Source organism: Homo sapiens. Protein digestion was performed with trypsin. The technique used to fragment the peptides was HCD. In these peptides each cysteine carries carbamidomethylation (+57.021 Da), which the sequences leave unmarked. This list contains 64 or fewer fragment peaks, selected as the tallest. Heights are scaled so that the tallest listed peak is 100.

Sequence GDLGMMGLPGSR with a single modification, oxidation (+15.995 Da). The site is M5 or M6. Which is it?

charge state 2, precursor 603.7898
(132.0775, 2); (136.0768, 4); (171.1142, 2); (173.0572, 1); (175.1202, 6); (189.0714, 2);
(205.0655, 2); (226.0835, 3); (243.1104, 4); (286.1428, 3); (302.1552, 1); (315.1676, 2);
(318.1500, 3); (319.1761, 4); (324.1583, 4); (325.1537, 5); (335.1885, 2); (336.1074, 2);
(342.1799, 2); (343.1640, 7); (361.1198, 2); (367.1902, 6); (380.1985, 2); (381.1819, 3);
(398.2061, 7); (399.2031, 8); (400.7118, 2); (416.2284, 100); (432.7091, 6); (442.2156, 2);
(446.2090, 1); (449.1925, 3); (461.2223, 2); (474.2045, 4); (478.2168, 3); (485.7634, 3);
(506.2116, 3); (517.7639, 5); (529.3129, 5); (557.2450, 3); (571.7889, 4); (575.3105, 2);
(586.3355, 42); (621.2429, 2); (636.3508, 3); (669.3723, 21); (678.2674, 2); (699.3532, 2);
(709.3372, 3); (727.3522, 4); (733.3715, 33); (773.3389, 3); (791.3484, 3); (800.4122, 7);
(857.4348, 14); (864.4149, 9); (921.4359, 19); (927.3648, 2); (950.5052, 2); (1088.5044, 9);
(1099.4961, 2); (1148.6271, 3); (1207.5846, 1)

Modification site M6, peptide GDLGMM[Oxidation]GLPGSR. The signal assigned to y7²⁺ at 367.1902, b5 at 474.2045 and y7 at 733.3715 is compatible with M6 and not with M5.

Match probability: 99%
Fragment assignments:
y4: 416.2284
y6: 586.3355
y7: 733.3715
y7-CH4SO: 669.3723
y9: 921.4359
y9-CH4SO: 857.4348
y8: 864.4149
y4-NH3: 399.2031
y8-CH4SO: 800.4122
b4: 343.1640
y8²⁺: 432.7091
y1: 175.1202
y7²⁺: 367.1902
y5: 529.3129
b4-H2O: 325.1537
y10²⁺: 517.7639
y3: 319.1761
b8-CH4SO: 727.3522
p-CH4SO²⁺: 571.7889
b5: 474.2045
internal LGMM[Oxidation]: 449.1925
b8: 791.3484
b3: 286.1428
y10-CH4SO²⁺: 485.7634
b6-CH4SO: 557.2450
b8-H2O: 773.3389
internal M[Oxidation]GL: 318.1500
internal GMM[Oxidation]: 336.1074
a4: 315.1676
internal LG: 171.1142
b6: 621.2429
internal M[Oxidation]G: 205.0655
b7: 678.2674
y7-CH4SO²⁺: 335.1885
y8-CH4SO²⁺: 400.7118
y9²⁺: 461.2223
internal GM: 189.0714
b2: 173.0572
internal LGM: 302.1552
a5: 446.2090